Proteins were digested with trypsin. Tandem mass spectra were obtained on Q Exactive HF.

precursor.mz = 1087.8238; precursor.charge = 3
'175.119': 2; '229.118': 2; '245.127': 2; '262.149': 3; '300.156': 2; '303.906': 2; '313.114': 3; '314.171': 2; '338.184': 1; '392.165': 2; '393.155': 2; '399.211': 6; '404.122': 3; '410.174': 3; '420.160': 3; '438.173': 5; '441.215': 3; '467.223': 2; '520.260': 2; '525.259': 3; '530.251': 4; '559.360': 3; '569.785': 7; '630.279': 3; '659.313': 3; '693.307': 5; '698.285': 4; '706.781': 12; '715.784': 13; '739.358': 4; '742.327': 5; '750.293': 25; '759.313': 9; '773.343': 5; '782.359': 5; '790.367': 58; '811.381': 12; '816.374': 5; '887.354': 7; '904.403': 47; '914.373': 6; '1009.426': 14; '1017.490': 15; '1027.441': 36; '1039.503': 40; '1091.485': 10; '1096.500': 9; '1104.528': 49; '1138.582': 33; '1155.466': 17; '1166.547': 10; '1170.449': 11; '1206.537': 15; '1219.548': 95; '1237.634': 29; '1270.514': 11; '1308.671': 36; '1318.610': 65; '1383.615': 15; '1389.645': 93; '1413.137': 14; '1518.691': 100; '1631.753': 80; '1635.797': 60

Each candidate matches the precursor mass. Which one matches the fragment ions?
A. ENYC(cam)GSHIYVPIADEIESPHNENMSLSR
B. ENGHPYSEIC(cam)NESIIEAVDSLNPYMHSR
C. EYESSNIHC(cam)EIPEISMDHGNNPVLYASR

B
Looking at matched b and y ions, we get 2 for A, 20 for B and 3 for C.

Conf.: near certain
Annotation: y1 at 175.119, y2 at 262.149, y3 at 399.211, y4 at 530.251, y5 at 693.307, y6 at 790.367, y7 at 904.403, y8 at 1017.490, y9 at 1104.528, y10 at 1219.548, y11 at 1318.610, y12 at 1389.645, y13 at 1518.691, y14 at 1631.753, b4 at 438.173, b6 at 698.285, b8 at 914.373, b9 at 1027.441, b12^2+ at 715.784, b13^2+ at 759.313, y2-17 at 245.127, y6-17 at 773.343, b4-18 at 420.160, b9-18 at 1009.426, b10-17 at 1170.449, b12-18^2+ at 706.781, b13-18^2+ at 750.293, a4 at 410.174, int. EAV at 300.156, int. IEA at 314.171, int. PYM at 392.165, int. C(cam)NE at 404.122